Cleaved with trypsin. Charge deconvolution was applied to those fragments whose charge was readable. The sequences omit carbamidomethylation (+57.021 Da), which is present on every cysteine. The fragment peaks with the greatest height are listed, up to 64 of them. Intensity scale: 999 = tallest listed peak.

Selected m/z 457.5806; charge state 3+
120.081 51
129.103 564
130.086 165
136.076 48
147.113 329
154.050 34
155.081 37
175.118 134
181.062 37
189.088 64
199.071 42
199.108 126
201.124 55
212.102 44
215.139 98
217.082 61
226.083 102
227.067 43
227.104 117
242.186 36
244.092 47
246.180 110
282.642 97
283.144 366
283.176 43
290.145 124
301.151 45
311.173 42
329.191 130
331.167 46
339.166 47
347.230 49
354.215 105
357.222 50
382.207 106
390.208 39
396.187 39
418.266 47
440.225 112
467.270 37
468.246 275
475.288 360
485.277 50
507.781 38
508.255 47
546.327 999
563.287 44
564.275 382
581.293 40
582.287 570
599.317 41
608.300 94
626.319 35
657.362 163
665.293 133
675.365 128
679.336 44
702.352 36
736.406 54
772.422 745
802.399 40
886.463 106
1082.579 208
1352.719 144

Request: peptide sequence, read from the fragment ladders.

The precursor is at m/z 457.5806, its charge is 3+, and its neutral mass is 1369.720 Da.

y series read C-terminus first; origin at water plus a proton (19.018):
y1 147.113: +128.095 = K
y2 246.180: +99.067 = V
y3 347.230: +101.050 = T
y4 418.266: +71.036 = A
y5 475.288: +57.022 = G
y6 546.327: +71.039 = A
y7 675.365: +129.038 = E
y8 772.422: +97.057 = P
y9 886.463: +114.041 = N
Last y -> MH+ (whole peptide): 484.26 = a stretch that the mass alone does not identify

b ions in order from the N-terminus, measured from a proton (1.007):
b2 244.092: +243.085 = possibly D + Q, or E + N, or G + W (order not shown)
b4 485.277: +241.185 = possibly K + L/I (order not shown)
b5 599.317: +114.040 = N

Sequence with mass gaps: <gap 243.085><gap 241.185>NPEAGATVK.

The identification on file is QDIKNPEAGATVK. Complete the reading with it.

243.085 = QD (calculated 243.086)
241.185 = IK (calculated 241.179)
Calculated mass 1369.720 Da; observed 1369.720 Da.

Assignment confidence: secure, 99%
Annotated peaks:
546.327	y6
772.422	y8
582.287	b5-NH3
129.103	y1-H2O
475.288	y5
147.113	y1
468.246	b4-NH3
130.086	y1-NH3
657.362	y7-H2O
675.365	y7
199.108	internal-PE-CO
227.104	internal-PE
246.180	y2
886.463	y9
226.083	b2-H2O
201.124	y4-NH3²⁺
485.277	b4
347.230	y3
418.266	y4
244.092	b2
339.166	b3-H2O
301.151	internal-AGAT
212.102	internal-NP
679.336	b6-NH3
563.287	b11²⁺
227.067	b2-NH3
599.317	b5
507.781	y10²⁺
467.270	b4-H2O
242.186	internal-IK